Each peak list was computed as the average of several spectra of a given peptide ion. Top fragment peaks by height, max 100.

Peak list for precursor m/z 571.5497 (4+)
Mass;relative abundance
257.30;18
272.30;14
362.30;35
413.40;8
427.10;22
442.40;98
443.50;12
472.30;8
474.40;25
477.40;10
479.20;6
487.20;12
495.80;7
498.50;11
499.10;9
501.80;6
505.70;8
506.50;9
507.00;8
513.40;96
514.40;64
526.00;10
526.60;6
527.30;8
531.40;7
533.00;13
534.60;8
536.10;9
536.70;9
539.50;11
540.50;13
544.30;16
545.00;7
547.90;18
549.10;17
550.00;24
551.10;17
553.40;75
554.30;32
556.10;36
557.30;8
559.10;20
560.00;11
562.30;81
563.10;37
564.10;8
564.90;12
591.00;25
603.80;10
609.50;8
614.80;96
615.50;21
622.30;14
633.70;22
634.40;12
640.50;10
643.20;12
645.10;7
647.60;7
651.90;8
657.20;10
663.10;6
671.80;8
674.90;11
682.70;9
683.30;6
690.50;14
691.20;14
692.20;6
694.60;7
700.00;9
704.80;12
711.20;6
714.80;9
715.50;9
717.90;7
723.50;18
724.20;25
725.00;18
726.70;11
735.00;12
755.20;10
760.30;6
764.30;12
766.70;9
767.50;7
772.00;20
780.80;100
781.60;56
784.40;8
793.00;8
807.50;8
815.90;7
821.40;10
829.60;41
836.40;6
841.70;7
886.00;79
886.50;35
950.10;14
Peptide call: IVEEQASFNHEYLPIAGLPR
Confidence: confident
PTMs: none
Formula: C104H159N27O31
Theoretical neutral mass: 2282.1695 Da
Intensity explained: 33%
Bonds covered: 11 of 19
Source protein: Aspartate aminotransferase, cytoplasmic (aat2, O42652)
Organism: Schizosaccharomyces pombe
Residues the ladder does not order: I1-Q5, S7-F8, N9-H10, E11-Y12, P19-R20
Peak identities:
272.30  y2
442.40  y4
513.40  y5
723.50  y7
362.30  y7^2+
836.40  y8
564.90  y10^2+
690.50  y12^2+
807.50  y14^2+
562.30  y15^3+
780.80  b13^2+
829.60  b14^2+
886.00  b15^2+
950.10  b17^2+
443.50  y4 M+1

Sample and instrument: Derived from Schizosaccharomyces pombe. Fragmentation technique: CID. Low-resolution MS/MS; allow 0.5 m/z on fragment masses.